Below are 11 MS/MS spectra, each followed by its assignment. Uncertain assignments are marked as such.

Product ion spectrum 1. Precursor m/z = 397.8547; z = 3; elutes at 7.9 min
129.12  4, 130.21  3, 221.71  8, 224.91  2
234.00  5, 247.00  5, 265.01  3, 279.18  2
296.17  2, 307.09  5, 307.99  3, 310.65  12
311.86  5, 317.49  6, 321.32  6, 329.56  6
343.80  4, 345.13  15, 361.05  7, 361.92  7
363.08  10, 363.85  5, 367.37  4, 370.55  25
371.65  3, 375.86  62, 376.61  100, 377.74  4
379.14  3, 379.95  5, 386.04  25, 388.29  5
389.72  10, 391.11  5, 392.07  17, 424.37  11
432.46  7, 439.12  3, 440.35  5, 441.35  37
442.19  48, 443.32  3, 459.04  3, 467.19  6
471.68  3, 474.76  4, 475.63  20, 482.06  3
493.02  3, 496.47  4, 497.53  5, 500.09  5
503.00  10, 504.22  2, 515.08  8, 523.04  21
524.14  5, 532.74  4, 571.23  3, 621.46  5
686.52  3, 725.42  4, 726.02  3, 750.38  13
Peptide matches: {"M[Oxidation]M[Dioxidation]RPGEPPTK": "probable"}
Formula: C48H82N14O17S2 | Explained intensity: 41%
Fragment annotation: 221.71 [y4++], 345.13 [y3], 363.08 [y7++], 375.86 [b6++], 392.07 [precursor-H2O+++], 424.37 [b7++], 439.12 [a3], 441.35 [y8++], 442.19 [y4], 443.32 [y4 M+1], 467.19 [b3], 523.04 [y9++ or b9++], 571.23 [y5], 725.42 [y7], 750.38 [b6]

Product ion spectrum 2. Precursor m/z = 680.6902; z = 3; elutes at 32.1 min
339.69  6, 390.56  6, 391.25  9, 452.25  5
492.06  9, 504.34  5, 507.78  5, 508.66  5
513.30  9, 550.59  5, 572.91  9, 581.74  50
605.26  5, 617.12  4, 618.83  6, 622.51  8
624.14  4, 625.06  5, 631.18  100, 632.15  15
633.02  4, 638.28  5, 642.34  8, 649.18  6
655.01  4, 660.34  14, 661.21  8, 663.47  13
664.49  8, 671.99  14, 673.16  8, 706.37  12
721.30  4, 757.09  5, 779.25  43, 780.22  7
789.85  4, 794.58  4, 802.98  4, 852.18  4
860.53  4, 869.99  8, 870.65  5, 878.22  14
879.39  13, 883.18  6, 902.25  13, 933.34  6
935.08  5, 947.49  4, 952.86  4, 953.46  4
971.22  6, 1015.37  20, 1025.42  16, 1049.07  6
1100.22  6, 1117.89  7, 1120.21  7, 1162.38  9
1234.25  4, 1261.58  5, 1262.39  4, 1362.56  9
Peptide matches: {"Q[Deamidated]KVASSDALLFVTPEYNR picked at isotope +1": "favoured"}
Fragment annotation: 452.25 [y3], 507.78 [b10++], 513.30 [y8++], 581.74 [b11++], 631.18 [b12++], 660.34 [y5-H2O], 779.25 [y6], 780.22 [y6 M+1], 794.58 [b15++], 878.22 [y7], 1025.42 [y8]

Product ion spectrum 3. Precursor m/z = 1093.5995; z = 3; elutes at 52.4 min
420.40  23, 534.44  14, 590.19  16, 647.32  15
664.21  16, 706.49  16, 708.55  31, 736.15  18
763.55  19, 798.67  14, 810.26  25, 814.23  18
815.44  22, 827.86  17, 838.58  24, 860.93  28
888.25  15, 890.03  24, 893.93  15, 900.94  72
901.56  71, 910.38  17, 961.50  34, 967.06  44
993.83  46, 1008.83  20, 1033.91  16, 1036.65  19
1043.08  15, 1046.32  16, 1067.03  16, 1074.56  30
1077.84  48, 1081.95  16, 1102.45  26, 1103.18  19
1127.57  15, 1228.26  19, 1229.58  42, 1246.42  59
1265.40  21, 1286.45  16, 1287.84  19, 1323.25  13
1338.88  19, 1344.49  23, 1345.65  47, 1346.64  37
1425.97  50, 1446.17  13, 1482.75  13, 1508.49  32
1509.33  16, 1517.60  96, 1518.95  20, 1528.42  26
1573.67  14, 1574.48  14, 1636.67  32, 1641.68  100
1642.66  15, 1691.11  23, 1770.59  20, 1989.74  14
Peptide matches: unassigned

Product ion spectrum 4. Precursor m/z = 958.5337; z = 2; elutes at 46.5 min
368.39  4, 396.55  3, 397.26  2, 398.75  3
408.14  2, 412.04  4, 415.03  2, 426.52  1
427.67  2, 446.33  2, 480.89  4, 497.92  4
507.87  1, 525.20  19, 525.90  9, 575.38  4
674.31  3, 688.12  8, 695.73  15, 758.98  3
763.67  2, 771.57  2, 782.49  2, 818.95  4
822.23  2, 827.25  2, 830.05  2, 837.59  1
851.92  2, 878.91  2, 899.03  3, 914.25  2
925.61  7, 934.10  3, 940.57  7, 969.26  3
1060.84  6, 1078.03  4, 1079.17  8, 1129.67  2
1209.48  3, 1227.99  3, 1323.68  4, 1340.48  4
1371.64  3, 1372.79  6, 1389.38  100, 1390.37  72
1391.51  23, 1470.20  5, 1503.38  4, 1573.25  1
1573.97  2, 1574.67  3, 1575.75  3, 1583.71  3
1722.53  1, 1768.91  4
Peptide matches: unknown

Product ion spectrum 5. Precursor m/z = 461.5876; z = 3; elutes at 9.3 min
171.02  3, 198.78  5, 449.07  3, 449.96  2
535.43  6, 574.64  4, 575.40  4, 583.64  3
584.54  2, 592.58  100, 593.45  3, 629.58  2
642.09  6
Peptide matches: {"VVDGRPSPTLGT[Formyl]R": "outside chance", "VVDGRPSPT[Formyl]LGTR": "outside chance", "VVDGRPS[Formyl]PTLGTR": "outside chance"}
These differ only in where the modification sits.
Fragment annotation (first sequence): 171.02 [a2], 535.43 [y10++], 592.58 [y11++]

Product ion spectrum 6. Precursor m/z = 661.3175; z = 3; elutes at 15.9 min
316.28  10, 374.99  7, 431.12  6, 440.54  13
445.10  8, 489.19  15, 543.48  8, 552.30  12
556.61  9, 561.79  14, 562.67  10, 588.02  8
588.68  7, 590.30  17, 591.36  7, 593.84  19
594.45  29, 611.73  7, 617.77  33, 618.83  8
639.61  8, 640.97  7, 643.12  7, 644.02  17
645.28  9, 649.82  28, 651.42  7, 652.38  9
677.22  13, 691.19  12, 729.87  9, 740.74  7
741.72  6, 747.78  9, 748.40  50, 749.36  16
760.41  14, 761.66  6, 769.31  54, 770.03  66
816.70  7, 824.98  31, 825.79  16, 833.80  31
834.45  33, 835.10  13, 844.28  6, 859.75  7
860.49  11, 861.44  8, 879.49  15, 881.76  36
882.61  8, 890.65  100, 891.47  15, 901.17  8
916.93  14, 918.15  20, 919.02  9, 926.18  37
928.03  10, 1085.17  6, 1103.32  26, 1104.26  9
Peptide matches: {"MALEGKDDNEM[Oxidation]GTT[Formyl]AVKK": "uncertain", "MALEGKDDNEM[Oxidation]GT[Formyl]TAVKK": "uncertain"}
These differ only in where the modification sits.
Fragment annotation (first sequence): 316.28 [b3], 374.99 [y10+++], 445.10 [b4 or y4], 552.30 [b10++], 561.79 [y10++], 617.77 [y17+++], 645.28 [b12-H2O++], 677.22 [y12++], 740.74 [y13++], 760.41 [b14-H2O++ or y14-H2O++], 769.31 [y14++ or b14++], 824.98 [y15-H2O++], 833.80 [y15++], 860.49 [b8], 879.49 [y8], 890.65 [y16++], 926.18 [y17++], 1103.32 [b10], 1104.26 [b10 M+1]

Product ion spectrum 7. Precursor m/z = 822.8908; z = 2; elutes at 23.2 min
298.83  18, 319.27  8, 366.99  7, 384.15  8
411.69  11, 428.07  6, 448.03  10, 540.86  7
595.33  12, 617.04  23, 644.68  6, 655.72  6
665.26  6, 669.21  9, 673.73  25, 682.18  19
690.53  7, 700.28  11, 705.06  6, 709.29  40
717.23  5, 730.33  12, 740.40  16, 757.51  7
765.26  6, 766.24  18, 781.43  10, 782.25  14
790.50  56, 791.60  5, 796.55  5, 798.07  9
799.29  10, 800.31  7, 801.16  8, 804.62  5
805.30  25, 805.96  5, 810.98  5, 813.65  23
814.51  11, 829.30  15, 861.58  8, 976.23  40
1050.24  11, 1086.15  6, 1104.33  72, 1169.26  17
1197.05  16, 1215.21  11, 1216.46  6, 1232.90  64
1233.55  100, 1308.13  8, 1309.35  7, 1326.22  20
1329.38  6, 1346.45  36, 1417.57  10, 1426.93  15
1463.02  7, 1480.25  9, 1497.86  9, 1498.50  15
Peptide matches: {"LNAIEQM[Dioxidation]M[Oxidation]AFETAK": "probable"}
Formula: C69H113N17O25S2 | Explained intensity: 52%
Fragment annotation: 298.83 [b3], 319.27 [y3], 384.15 [a4], 448.03 [y4], 595.33 [y5], 617.04 [y10++], 669.21 [b6], 673.73 [y11++], 700.28 [y12-H2O++], 709.29 [y12++], 766.24 [y13++], 813.65 [precursor-H2O++], 976.23 [y8], 1050.24 [b9], 1086.15 [y9-H2O], 1104.33 [y9], 1216.46 [y10-NH3], 1233.55 [y10], 1326.22 [b11], 1329.38 [y11-NH3], 1346.45 [y11], 1417.57 [y12], 1498.50 [b13]

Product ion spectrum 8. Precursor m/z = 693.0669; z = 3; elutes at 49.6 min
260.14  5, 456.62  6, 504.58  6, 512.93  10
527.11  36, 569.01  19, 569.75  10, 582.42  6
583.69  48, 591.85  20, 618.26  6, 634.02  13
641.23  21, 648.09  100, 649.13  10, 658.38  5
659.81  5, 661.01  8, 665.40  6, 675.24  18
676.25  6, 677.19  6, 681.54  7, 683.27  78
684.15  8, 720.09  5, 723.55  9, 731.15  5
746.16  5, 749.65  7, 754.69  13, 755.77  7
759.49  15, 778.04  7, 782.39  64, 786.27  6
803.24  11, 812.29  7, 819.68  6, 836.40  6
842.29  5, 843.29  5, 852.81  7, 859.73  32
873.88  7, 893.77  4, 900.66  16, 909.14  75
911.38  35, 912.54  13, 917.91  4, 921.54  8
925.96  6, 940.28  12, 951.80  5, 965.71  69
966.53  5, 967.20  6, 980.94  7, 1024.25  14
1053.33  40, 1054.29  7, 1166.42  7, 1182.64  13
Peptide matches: {"VDGGKILLDGVDIVPLTPQK": "favoured"}
Fragment annotation: 583.69 [y11++], 591.85 [b12++], 641.23 [y12++], 648.09 [b13++], 683.27 [y6 or b7], 754.69 [y14++], 782.39 [y7], 803.24 [b16++], 911.38 [b9], 912.54 [b9 M+1], 965.71 [b19++], 1166.42 [y11], 1182.64 [b12]

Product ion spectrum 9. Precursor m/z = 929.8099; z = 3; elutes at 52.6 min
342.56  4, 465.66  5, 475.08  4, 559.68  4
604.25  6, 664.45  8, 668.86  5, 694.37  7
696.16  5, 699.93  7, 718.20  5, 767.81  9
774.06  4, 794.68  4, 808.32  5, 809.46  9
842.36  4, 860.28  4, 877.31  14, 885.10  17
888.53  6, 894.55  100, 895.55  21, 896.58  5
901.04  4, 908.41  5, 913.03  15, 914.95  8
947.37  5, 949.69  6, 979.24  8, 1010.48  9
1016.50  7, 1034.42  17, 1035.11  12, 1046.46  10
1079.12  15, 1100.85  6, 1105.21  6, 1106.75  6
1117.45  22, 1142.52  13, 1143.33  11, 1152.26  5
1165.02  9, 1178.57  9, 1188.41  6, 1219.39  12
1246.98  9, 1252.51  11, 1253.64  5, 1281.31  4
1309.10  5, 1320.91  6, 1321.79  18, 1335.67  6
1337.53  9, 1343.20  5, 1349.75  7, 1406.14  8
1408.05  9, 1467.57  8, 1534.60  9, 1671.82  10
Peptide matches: {"TALAQYRELAAFAQFASDLDEATRK picked at isotope +1": "uncertain", "TALAQYRELAAFAQ[Deamidated]FASDLDEATRK": "outside chance"}
A deamidated peptide is hard to tell from a heavier isotope of the unmodified one.
Fragment annotation (first sequence): 475.08 [y4], 604.25 [y5], 767.81 [b14++], 877.31 [b16++], 947.37 [y8], 1016.50 [y9-H2O], 1034.42 [y9], 1046.46 [b9], 1117.45 [b10], 1142.52 [y20-H2O++], 1188.41 [b11], 1252.51 [y11], 1253.64 [y11 M+1], 1335.67 [b12], 1343.20 [y24++], 1534.60 [b14]

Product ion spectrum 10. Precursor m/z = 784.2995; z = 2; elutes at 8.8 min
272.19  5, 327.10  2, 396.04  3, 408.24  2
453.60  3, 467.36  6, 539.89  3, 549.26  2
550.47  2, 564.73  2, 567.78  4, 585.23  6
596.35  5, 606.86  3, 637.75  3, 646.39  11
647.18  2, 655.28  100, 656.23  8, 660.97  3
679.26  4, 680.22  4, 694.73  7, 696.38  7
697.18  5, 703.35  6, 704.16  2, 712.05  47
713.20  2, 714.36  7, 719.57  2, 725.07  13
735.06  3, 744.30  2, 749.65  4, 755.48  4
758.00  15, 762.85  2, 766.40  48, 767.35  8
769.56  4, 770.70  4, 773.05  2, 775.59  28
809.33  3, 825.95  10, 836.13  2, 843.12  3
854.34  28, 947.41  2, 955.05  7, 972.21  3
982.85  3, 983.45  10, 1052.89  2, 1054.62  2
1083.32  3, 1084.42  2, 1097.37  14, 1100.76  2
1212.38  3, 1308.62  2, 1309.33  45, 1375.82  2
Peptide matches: {"GSNPDNEEEEM[Dioxidation]ER": "probable"}
Formula: C58H90N18O31S | Explained intensity: 62%
Fragment annotation: 467.36 [y3], 585.23 [b6], 596.35 [y4], 606.86 [y9++], 646.39 [y10-H2O++], 655.28 [y10++], 696.38 [b7-H2O], 712.05 [y11++], 714.36 [b7], 725.07 [y5], 775.59 [precursor-H2O++], 854.34 [y6], 972.21 [b9], 983.45 [y7], 1083.32 [b10-H2O], 1097.37 [y8], 1212.38 [y9], 1309.33 [y10]

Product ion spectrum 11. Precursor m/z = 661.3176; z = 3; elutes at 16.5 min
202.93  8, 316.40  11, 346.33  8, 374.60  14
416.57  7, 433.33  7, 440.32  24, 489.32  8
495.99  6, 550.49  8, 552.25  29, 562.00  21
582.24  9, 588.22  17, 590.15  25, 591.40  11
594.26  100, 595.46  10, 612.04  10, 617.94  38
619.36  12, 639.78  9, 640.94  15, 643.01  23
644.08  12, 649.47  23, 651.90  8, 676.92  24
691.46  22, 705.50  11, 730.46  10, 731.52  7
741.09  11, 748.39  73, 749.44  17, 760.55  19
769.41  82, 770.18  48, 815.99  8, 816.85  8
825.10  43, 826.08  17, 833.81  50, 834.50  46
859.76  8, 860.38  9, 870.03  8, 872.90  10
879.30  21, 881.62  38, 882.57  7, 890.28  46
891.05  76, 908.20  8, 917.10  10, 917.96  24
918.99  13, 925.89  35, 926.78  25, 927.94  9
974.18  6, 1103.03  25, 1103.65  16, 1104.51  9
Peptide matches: {"MALEGKDDNEM[Oxidation]GT[Formyl]TAVKK": "uncertain", "MALEGKDDNEM[Oxidation]GTT[Formyl]AVKK": "uncertain"}
These differ only in where the modification sits.
Fragment annotation (first sequence): 202.93 [b2], 440.32 [y8++], 495.99 [y9-H2O++], 552.25 [b10++], 562.00 [y10++], 594.26 [y16+++], 617.94 [y17+++], 619.36 [y11++], 676.92 [y12++], 741.09 [y13++], 760.55 [b14-H2O++ or y14-H2O++], 769.41 [y14++ or b14++], 833.81 [y15++], 860.38 [b8], 879.30 [y8], 890.28 [y16++], 917.10 [y17-H2O++], 925.89 [y17++], 974.18 [b9], 1103.65 [b10], 1104.51 [b10 M+1]

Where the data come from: Digested with trypsin. Measured on LTQ Orbitrap (CID). The fragment scans are low resolution (about ±0.5 m/z).